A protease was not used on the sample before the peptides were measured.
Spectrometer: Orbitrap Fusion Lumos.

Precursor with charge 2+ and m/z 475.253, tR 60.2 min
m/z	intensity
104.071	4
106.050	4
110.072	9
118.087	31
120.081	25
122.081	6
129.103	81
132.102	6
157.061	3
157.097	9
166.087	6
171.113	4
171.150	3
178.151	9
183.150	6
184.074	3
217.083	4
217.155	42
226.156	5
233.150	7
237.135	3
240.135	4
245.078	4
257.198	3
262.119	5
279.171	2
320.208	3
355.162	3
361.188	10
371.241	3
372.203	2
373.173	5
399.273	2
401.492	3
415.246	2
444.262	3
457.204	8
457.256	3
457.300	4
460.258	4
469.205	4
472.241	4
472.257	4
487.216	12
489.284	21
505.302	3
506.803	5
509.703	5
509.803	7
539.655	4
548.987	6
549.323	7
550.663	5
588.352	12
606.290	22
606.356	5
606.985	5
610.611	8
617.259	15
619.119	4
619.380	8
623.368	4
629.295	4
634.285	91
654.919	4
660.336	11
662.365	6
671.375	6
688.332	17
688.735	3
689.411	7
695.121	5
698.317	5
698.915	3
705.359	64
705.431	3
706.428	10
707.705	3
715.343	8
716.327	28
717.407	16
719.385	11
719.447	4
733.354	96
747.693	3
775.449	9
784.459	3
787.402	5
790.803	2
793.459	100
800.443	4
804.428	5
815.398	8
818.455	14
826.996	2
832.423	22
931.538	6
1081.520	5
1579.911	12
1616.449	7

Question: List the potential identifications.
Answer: DEKNFVVV 99%

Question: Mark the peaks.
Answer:
| m/z | ion |
|---|---|
| 118.087 | y1 |
| 217.155 | y2 |
| 705.431 | y6 |
| 245.078 | b2 |
| 373.173 | b3 |
| 487.216 | b4 |
| 634.285 | b5 |
| 733.354 | b6 |
| 832.423 | b7 |
| 355.162 | b3-18 |
| 469.205 | b4-18 |
| 617.259 | b5-17 |
| 715.343 | b6-18 |
| 716.327 | b6-17 |
| 815.398 | b7-17 |
| 217.083 | a2 |
| 606.290 | a5 |
| 705.359 | a6 |
| 804.428 | a7 |
| 361.188 | internal NFV |
| 460.258 | internal NFVV |
| 489.284 | internal KNFV |
| 120.081 | immonium F |

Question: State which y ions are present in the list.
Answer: y1, y2 and y6.

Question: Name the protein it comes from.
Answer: UV excision repair protein RAD23 homolog A (RAD23A, P54725), residues 67 to 74 (shared; other genes: 1).

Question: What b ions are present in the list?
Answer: b2, b3, b4, b5, b6 and b7.